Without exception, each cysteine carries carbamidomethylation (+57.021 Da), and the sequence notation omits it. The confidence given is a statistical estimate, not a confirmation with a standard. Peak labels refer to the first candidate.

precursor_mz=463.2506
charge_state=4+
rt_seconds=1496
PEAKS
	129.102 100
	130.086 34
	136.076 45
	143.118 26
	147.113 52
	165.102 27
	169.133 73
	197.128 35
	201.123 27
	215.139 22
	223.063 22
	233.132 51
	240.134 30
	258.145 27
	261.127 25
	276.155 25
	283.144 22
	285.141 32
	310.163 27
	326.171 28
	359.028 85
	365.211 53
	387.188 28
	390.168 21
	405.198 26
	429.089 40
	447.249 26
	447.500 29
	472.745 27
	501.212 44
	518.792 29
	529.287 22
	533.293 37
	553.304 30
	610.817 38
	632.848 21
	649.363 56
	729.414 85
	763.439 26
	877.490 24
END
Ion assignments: 147.113 = y1 +K, 276.155 = y2 +E, 405.198 = y3 +E, 533.293 = y4 +K, 729.414 = y6 +PV, 365.211 = y6(2+), 518.792 = y9(2+) +HGI, 632.848 = y11(2+) +LD, 261.127 = b2 +M(ox)L, 390.168 = b3 +E, 129.102 = y1-H2O, 130.086 = y1-NH3, 258.145 = y2-H2O, 387.188 = y3-H2O, 197.128 = b2-CH4SO, 326.171 = b3-CH4SO, 233.132 = a2, 447.249 = p-CH4SO(4+), 447.500 = p-CH4SO(4+) isotope
Putative peptide: M(ox)LEPVLDHGIPVKEEK - confident, 99%
Calculated mass: 1848.9655 Da
Explained intensity: 50%
Precursor neutral mass: 1848.973 Da
Order not fixed by the main ion series: M1-L2, P4-V5, L6-D7, H8-I10, P11-V12

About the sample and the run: The sample: organism: SEM1b microbial consortium (Ruminiclostridium thermocellum, Coprothermobacter proteolyticus, Methanothermobacter thermautotrophicus and others); material: cells from culture; medium: spruce cellulose medium; time: 23 h. Enzyme: trypsin. MS/MS on Q Exactive, fragmentation by HCD.